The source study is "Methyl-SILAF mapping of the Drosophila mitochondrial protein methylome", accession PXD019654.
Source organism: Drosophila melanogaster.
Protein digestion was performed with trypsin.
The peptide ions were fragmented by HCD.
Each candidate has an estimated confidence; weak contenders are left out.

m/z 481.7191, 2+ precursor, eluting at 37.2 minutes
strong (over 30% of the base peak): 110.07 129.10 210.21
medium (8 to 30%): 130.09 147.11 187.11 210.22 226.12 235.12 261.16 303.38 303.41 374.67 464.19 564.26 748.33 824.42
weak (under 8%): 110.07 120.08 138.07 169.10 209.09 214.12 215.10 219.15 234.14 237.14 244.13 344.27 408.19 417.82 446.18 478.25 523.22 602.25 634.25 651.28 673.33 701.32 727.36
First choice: VDPQDC(cam)TK - 99%
Modified residues: carbamidomethylation on C6; Elemental formula: C38H63N11O16S; Mass error: +6.4 ppm; Cleavages seen: 5 of 7
Fragment annotation:
- 147.11: y1
- 408.19: y3
- 523.22: y4
- 651.28: y5
- 748.33: y6
- 374.67: y6^2+
- 215.10: b2
- 129.10: y1-H2O
- 130.09: y1-NH3
- 634.25: y5-NH3
- 187.11: a2